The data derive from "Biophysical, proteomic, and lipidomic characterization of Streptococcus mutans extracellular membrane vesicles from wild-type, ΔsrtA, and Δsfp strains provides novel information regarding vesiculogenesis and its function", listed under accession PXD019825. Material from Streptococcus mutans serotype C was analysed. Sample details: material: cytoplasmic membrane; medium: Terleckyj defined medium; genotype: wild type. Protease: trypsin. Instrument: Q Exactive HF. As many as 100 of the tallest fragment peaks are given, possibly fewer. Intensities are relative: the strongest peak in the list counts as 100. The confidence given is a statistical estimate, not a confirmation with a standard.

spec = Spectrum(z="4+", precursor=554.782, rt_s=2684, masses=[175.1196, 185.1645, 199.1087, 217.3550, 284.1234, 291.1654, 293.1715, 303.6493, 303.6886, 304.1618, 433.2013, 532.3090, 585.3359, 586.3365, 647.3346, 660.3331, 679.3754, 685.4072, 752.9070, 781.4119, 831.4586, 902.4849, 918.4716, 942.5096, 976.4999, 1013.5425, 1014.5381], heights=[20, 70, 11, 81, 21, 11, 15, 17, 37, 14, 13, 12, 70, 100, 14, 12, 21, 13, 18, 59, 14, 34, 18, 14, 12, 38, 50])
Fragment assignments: 175.1196 is y1 | 304.1618 is y2 | 433.2013 is y3 | 660.3331 is y5 | 918.4716 is b7
Proposed peptide: RLLEENYHFPEKNIEER - 0.90
Elemental formula: C98H150N28O31
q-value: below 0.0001
Neutral mass: 2215.099 Da